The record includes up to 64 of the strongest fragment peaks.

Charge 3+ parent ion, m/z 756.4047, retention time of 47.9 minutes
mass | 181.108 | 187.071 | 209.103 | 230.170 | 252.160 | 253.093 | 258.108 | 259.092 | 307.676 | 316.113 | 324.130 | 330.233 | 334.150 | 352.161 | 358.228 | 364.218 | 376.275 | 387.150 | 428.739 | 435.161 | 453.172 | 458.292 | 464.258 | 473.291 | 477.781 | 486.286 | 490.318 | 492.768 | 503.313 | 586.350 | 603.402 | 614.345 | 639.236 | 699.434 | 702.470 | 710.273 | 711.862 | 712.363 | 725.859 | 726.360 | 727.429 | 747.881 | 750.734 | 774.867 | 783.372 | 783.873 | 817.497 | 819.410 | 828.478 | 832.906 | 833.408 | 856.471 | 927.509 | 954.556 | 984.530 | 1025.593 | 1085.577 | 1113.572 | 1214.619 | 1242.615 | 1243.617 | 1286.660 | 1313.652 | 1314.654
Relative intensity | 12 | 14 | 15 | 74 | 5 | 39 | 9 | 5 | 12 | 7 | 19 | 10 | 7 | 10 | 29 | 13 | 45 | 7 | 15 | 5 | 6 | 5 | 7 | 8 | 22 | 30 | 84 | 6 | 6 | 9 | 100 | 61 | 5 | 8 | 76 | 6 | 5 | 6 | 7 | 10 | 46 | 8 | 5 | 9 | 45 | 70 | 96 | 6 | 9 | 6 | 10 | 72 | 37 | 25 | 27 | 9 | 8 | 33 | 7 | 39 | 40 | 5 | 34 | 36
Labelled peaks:
mz,ion
376.275,y1 +K[TMT6plex]
490.318,y2 +N
603.402,y3 +L
702.470,y4 +V
817.497,y5 +D
954.556,y6 +H
477.781,y6++
1025.593,y7 +A
358.228,b1 +[TMT6plex]-Q
486.286,b2 +Q
614.345,b3 +Q
727.429,b4 +L
856.471,b5 +E
927.509,b6 +A
984.530,b7 +G
1113.572,b8 +E
1242.615,b9 +E
1313.652,b10 +A
725.859,b11++ +H
783.372,b12++ +D
832.906,b13++ +V
473.291,y2-NH3
330.233,a1
458.292,a2
586.350,a3
699.434,a4
828.478,a5
1085.577,a8
1214.619,a9
750.734,p-NH3+++
181.108,internal AH-CO
187.071,internal GE
209.103,internal AH
253.093,internal HD
258.108,internal EAG
259.092,internal EE
316.113,internal GEE
324.130,internal AHD
352.161,internal HDV
387.150,internal EAGE
453.172,internal EAHD
230.170,cleaved tag
726.360,b11++ isotope
783.873,b12++ isotope
833.408,b13++ isotope
1243.617,b9 isotope
1314.654,b10 isotope
Candidate: [TMT6plex]-QQQLEAGEEAHDVLNK[TMT6plex], probability 99%
PTMs: a TMT 6/10/11-plex tag on the N-terminus and a TMT 6/10/11-plex tag on K16
Calculated monoisotopic mass: 2266.1959 Da
Error: -1.6 ppm
Intensity explained: 92%
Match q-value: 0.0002
From protein: Large ribosomal subunit protein mL43 (mRpL43, Q9W1L1)
Location: 173-188
Species: Drosophila melanogaster
Precursor neutral mass: 2266.192 Da
Residues the ladder does not order: none

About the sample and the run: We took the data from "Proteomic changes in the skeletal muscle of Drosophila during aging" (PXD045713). The sample derives from Drosophila melanogaster. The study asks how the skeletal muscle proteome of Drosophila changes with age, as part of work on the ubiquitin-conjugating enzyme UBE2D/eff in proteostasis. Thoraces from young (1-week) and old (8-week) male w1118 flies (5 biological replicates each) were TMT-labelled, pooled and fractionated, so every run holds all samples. The sample: run type: fraction series; strain: w1118; material: thorax (skeletal muscle), male; mixed conditions: age 1 week and 8 weeks; fraction: 1. The peptides come from proteins digested with trypsin. Recorded with HCD fragmentation (instrument: Orbitrap Fusion).